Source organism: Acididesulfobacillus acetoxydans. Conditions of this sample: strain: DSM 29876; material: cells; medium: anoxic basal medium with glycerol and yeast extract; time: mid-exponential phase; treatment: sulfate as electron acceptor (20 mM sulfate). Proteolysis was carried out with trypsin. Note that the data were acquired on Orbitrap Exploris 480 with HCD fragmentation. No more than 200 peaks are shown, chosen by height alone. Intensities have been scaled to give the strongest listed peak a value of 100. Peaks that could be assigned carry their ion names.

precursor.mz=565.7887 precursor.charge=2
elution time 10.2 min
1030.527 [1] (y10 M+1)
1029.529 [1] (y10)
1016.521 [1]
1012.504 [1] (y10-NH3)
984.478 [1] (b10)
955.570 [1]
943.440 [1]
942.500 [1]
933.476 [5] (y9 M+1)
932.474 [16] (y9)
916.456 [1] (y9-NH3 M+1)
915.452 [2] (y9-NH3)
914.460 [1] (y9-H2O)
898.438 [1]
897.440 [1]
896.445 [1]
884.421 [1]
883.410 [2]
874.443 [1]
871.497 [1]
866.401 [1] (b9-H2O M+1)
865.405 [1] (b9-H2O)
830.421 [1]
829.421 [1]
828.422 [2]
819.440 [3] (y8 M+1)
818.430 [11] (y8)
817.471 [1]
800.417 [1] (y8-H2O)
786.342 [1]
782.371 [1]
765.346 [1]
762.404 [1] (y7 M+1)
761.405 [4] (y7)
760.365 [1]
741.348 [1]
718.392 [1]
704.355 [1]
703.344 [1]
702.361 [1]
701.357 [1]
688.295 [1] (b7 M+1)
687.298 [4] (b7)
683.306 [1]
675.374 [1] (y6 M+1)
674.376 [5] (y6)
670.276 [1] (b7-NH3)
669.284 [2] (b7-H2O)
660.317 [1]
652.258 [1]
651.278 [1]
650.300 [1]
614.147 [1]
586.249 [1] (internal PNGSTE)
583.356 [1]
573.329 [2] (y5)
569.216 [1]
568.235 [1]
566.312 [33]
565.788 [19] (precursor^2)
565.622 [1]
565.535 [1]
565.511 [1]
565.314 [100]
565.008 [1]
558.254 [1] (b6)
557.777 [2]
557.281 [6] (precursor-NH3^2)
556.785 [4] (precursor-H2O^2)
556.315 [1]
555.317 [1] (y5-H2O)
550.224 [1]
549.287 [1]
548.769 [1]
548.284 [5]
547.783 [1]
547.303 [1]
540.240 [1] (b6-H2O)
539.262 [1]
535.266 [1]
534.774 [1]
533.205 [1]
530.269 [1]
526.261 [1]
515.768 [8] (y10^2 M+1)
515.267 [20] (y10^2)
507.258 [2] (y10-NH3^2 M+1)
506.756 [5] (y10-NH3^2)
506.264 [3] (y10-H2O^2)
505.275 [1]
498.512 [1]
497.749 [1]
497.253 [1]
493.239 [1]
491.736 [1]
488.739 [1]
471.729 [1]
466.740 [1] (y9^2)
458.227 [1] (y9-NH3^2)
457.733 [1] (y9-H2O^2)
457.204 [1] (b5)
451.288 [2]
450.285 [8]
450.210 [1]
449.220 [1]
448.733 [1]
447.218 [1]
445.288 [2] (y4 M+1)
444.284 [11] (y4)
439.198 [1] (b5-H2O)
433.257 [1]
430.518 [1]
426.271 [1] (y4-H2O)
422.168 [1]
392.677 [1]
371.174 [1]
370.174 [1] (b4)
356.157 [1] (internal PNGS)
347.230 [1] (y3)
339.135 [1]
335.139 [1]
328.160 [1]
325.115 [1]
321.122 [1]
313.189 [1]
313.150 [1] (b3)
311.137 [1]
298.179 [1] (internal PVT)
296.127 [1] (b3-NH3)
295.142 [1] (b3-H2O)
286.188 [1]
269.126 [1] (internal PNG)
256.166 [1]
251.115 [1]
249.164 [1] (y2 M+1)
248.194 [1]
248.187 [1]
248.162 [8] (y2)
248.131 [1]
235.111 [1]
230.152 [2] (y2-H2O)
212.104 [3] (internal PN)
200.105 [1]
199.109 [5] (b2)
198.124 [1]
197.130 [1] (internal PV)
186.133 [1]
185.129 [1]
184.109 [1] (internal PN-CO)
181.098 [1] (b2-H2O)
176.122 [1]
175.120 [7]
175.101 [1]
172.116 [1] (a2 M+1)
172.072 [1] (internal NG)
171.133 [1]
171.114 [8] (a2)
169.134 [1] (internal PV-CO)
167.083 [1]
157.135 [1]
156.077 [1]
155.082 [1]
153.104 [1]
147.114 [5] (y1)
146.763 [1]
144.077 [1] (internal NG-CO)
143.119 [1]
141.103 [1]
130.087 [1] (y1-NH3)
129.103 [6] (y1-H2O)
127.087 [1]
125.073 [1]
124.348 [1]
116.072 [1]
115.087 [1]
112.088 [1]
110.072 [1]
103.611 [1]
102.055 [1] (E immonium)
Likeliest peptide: TPNGSTEPVTK - near certain, 99%
Modifications: none | Formula: C47H79N13O19 | Monoisotopic mass: 1129.5615 Da | Mass error: +1.2 ppm | Share of listed intensity explained: 49% | Bond coverage: 10 of 10 | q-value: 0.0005 | Protein: Large ribosomal subunit protein uL22 (rplV, A0A8S0XAN2)